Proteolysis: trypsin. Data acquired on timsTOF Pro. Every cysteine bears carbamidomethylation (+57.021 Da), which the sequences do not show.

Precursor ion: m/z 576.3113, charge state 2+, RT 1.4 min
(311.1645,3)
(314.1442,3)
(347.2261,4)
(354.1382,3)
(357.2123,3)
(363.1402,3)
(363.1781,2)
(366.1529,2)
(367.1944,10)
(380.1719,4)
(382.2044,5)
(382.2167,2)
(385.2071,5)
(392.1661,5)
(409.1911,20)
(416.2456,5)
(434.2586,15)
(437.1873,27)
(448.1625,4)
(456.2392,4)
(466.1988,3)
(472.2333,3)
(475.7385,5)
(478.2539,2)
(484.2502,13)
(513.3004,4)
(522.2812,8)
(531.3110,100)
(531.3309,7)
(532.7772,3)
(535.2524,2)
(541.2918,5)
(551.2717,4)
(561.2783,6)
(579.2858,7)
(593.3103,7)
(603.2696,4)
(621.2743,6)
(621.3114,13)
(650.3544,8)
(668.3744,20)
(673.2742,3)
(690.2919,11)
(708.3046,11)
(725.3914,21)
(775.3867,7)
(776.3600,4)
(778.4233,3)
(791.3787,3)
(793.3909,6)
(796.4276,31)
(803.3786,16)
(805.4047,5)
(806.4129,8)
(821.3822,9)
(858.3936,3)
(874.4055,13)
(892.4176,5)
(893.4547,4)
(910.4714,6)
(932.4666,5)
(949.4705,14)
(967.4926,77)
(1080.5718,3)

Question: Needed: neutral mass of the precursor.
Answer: Evaluating 2 × (m/z − 1.00728) gives 1150.608 Da.

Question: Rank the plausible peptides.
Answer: AIGNAGHPSSIK (confident)

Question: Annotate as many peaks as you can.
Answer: 347.2261 is y3; 434.2586 is y4; 531.3110 is y5; 668.3744 is y6; 725.3914 is y7; 796.4276 is y8; 910.4714 is y9; 967.4926 is y10; 1080.5718 is y11; 484.2502 is b6; 621.3114 is b7; 311.1645 is b7^2+; 805.4047 is b9; 892.4176 is b10; 416.2456 is y4-H2O; 513.3004 is y5-H2O; 650.3544 is y6-H2O; 778.4233 is y8-H2O; 893.4547 is y9-NH3; 949.4705 is y10-H2O; 475.7385 is y10-NH3^2+; 874.4055 is b10-H2O; 593.3103 is a7; 363.1781 is internal-AGHP; 385.2071 is internal-PSSI

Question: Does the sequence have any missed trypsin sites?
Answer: None were missed.

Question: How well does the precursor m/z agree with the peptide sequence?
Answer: The m/z calculates to 576.3120, so the error is -1.2 ppm.

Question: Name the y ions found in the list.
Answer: y3, y4, y5, y6, y7, y8, y9, y10 and y11.